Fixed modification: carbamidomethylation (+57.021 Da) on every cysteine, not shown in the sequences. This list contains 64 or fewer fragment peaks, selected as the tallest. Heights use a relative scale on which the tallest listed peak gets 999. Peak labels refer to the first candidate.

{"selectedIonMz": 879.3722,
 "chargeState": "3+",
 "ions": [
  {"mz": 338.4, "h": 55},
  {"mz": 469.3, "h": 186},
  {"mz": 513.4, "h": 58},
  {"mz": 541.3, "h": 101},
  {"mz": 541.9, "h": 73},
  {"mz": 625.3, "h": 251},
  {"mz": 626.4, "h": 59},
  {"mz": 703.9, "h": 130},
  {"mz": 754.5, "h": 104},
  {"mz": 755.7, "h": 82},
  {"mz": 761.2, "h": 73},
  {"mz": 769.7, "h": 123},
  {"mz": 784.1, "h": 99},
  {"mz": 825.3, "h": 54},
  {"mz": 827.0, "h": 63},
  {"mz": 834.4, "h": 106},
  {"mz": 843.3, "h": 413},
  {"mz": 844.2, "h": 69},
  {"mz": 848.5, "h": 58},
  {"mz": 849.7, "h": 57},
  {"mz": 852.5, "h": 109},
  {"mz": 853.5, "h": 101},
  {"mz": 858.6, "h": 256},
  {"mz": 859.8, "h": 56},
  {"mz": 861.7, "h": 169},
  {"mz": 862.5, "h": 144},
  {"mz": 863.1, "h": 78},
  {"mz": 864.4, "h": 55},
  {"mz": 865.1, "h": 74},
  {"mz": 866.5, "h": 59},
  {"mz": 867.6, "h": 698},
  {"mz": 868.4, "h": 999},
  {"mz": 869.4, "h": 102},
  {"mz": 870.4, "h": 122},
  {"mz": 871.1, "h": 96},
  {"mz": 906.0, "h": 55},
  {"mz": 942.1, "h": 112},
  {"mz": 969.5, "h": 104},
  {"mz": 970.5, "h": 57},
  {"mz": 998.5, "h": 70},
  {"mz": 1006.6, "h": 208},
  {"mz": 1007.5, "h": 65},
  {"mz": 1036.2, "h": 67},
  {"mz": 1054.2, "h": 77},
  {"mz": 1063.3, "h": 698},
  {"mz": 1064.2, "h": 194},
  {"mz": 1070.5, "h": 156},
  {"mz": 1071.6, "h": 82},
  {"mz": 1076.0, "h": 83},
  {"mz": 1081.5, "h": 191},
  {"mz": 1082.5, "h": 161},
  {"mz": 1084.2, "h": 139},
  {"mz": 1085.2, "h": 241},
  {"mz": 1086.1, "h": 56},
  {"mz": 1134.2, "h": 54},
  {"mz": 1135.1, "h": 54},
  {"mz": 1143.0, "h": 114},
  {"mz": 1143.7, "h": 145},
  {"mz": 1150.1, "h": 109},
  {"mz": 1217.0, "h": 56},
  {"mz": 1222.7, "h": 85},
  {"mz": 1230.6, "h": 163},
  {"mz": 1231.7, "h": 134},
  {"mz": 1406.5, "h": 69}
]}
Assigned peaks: 469.3 [y3] | 625.3 [y5] | 868.4 [y7] | 969.5 [y8] | 1070.5 [y9] | 1230.6 [y10] | 1063.3 [y18++] | 1143.0 [y19++] | 1217.0 [y20++] | 1406.5 [b12] | 703.9 [b12++] | 784.1 [b13++] | 834.4 [b14++] | 942.1 [b16++] | 1006.6 [b17++] | 1150.1 [b20++] | 870.4 [a8 or y14++] | 626.4 [y5 isotope] | 869.4 [y7 isotope] | 970.5 [y8 isotope] | 1071.6 [y9 isotope]
Proposed peptide: FGFCPM[+15.9949]AAHEEICTTNEGVMYR
Estimated probability: 75%
Alternative assignments: FGFCP[+15.9949]MAAHEEICTTNEGVMYR 20%
Source protein: Fibronectin (FN1, P02751); Residues: 458-479; Taxon: Homo sapiens

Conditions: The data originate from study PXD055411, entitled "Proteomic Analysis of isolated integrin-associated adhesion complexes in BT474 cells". Species: Homo sapiens. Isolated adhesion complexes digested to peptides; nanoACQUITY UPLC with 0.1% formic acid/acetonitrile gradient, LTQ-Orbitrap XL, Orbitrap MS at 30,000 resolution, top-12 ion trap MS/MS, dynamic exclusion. Recorded for this sample: strain: BT474; material: isolated integrin-associated adhesion complexes. Fragment m/z values are accurate only to about 0.5.